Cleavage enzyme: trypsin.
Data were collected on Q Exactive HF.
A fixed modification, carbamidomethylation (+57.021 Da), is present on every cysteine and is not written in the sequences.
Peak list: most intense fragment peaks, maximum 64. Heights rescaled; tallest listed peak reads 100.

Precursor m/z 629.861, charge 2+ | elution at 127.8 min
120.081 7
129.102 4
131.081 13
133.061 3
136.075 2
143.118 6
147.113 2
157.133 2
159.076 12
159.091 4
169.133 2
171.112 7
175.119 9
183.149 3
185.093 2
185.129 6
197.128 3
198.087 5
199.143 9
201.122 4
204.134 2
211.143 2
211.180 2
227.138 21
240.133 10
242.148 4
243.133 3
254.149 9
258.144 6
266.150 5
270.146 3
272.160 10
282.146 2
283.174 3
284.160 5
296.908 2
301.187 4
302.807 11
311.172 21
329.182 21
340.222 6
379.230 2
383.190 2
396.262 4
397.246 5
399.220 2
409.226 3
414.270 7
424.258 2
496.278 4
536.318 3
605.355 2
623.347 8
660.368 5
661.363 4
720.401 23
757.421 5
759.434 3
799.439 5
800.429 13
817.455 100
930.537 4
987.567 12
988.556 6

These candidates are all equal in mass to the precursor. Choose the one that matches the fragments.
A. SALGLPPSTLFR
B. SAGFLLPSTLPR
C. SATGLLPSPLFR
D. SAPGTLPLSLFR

A
Looking at matched b and y ions, we get 11 for A, 3 for B, 2 for C and 2 for D.

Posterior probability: 99%
Peak labels: imm F = 120.081, a2 = 131.081, internal LG-CO = 143.118, internal AL-CO = 157.133, b2 = 159.076, internal LG = 171.112, y1 = 175.119, internal LP-CO = 183.149, internal PS = 185.093, internal AL = 185.129, internal LP = 211.143, internal ALG = 242.148, b3-H2O = 254.149, b3 = 272.160, internal PPS = 282.146, a4 = 301.187, b4-H2O = 311.172, b4 = 329.182, internal PPST = 383.190, internal PSTL = 399.220, y7++ = 409.226, b5-H2O = 424.258, internal PPSTL = 496.278, y4 = 536.318, y5 = 623.347, y6 = 720.401, y7-H2O = 799.439, y7-NH3 = 800.429, y7 = 817.455, y8 = 930.537, y9 = 987.567